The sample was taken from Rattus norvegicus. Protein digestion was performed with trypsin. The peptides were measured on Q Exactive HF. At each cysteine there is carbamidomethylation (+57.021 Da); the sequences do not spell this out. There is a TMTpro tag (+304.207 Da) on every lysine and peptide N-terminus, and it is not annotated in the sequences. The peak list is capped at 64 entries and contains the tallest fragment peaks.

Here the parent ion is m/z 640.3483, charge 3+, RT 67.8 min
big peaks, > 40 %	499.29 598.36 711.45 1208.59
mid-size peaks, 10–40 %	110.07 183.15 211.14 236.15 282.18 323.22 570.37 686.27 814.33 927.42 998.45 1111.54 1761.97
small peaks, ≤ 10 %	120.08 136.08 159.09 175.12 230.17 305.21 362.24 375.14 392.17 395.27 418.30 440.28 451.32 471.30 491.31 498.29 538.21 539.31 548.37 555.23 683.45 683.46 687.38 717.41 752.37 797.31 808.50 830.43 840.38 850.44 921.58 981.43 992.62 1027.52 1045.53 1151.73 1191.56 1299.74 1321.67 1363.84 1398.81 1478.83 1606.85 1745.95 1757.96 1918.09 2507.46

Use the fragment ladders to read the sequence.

For precursor m/z 640.3483 and charge 3+: neutral mass 1918.023 Da.

Reading from the C-terminal end, the y series starts at water plus a proton (19.018):
y1 175.12: +156.10 = R
y3 392.17: +217.05 = tentatively C(+57.02) + G, order unknown
y4 555.23: +163.06 = Y
y5 686.27: +131.04 = M
y6 814.33: +128.06 = Q
y7 927.42: +113.09 = L/I
y8 998.45: +71.03 = A
y9 1111.54: +113.09 = L/I
y10 1208.59: +97.05 = P
y11 1321.67: +113.08 = L/I
Difference between MH+ and the last y ion: 597.36 = tentatively H + R, after taking off the terminal +304.21, order unknown

The b series goes from the N-terminus, and its starting value is a proton (1.007):
b1 362.24: +361.23 = G with the terminal +304.21
b2 499.29: +137.05 = H
b3 598.36: +99.07 = V
b4 711.45: +113.09 = L/I
b5 808.50: +97.05 = P
b6 921.58: +113.08 = L/I
b7 992.62: +71.04 = A

So far the sequence reads GHVLPLALQMY[gap 217.05]R, with masses in place of the unread parts. Any L could be I.

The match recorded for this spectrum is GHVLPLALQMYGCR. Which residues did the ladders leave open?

GC[Carbamidomethyl] weighs 217.052, for the gap of 217.05.
The whole peptide comes to 1918.024 Da, against 1918.023 measured.

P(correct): 99%
Fragment assignments:
m/z 110.07: imm. H
m/z 136.08: imm. Y
m/z 175.12: y1
m/z 183.15: int. LP-CO
m/z 211.14: int. LP
m/z 282.18: int. PLA
m/z 305.21: cleaved tag
m/z 362.24: b1
m/z 375.14: y3-NH3
m/z 392.17: y3
m/z 395.27: int. LPLA
m/z 471.30: a2
m/z 499.29: b2
m/z 538.21: y4-NH3
m/z 555.23: y4
m/z 570.37: a3
m/z 598.36: b3
m/z 683.45: a4
m/z 686.27: y5
m/z 711.45: b4
m/z 797.31: y6-NH3
m/z 808.50: b5
m/z 814.33: y6
m/z 921.58: b6
m/z 927.42: y7
m/z 981.43: y8-NH3
m/z 992.62: b7
m/z 998.45: y8
m/z 1111.54: y9
m/z 1191.56: y10-NH3
m/z 1208.59: y10
m/z 1321.67: y11